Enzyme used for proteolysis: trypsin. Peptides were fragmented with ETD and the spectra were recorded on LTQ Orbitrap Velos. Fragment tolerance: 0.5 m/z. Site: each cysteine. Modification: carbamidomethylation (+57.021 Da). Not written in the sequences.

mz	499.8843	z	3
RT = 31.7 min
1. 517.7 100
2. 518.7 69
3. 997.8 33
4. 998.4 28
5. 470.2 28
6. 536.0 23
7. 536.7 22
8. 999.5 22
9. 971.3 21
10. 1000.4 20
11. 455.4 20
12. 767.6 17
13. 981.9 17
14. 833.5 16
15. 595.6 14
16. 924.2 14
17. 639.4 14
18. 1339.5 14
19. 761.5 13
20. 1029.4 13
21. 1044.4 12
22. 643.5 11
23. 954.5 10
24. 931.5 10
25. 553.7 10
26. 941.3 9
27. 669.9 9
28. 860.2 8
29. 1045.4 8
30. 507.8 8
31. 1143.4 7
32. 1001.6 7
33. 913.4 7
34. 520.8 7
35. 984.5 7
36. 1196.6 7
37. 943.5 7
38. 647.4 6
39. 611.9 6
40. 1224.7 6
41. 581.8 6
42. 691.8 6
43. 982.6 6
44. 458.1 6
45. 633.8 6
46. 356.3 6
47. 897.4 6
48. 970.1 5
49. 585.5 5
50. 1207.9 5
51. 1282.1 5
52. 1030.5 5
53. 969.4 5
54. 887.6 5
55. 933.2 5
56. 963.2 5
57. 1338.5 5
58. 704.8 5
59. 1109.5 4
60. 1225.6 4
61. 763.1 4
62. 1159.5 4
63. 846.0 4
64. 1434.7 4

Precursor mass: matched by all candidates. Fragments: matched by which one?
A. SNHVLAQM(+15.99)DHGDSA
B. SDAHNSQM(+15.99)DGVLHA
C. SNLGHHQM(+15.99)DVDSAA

A, sequence SNHVLAQM(+15.99)DHGDSA.

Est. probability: 99%
Peak annotations:
ion	m/z
z5	470.2
z8	860.2
z9	931.5
z10	1044.4
z11	1143.4
c3	356.3
c4	455.4
c6	639.4
c7	767.6
c9	1029.4
c12++	669.9